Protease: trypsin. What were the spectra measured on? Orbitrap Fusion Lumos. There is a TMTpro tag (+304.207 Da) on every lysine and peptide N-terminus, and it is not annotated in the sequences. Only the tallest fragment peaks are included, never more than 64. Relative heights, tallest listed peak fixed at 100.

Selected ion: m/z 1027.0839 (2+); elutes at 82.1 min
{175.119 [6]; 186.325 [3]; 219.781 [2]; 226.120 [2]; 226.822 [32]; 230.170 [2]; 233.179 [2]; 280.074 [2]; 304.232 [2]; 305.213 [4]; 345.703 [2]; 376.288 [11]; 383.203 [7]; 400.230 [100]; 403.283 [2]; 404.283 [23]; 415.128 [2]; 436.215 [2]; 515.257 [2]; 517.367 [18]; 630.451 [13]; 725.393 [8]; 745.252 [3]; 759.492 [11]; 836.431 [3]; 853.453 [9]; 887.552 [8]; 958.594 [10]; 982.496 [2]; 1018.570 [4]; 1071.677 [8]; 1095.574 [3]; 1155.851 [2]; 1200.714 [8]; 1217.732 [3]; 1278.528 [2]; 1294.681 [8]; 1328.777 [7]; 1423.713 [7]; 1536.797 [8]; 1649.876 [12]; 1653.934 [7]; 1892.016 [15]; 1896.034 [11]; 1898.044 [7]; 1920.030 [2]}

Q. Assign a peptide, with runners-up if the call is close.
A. VLIEQAIEQPLDPQR
How sure: confident
Other possibilities: none found

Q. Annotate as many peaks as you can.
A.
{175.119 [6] y1; 186.325 [3] ?; 219.781 [2] ?; 226.120 [2] int QP; 226.822 [32] ?; 230.170 [2] ?; 233.179 [2] ?; 280.074 [2] ?; 304.232 [2] ?; 305.213 [4] cleaved tag; 345.703 [2] ?; 376.288 [11] a1; 383.203 [7] y3-NH3; 400.230 [100] y3; 403.283 [2] ?; 404.283 [23] b1; 415.128 [2] ?; 436.215 [2] ?; 515.257 [2] y4; 517.367 [18] b2; 630.451 [13] b3; 725.393 [8] y6; 745.252 [3] ?; 759.492 [11] b4; 836.431 [3] y7-NH3; 853.453 [9] y7; 887.552 [8] b5; 958.594 [10] b6; 982.496 [2] y8; 1018.570 [4] parent-NH3^2; 1071.677 [8] b7; 1095.574 [3] y9; 1155.851 [2] ?; 1200.714 [8] b8; 1217.732 [3] ?; 1278.528 [2] ?; 1294.681 [8] y11; 1328.777 [7] b9; 1423.713 [7] y12; 1536.797 [8] y13; 1649.876 [12] y14; 1653.934 [7] b12; 1892.016 [15] ?; 1896.034 [11] ?; 1898.044 [7] ?; 1920.030 [2] ?}

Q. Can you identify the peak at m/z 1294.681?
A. That peak, m/z 1294.681, is y11: the last 11 residues (QAIEQPLDPQR), charge 1+.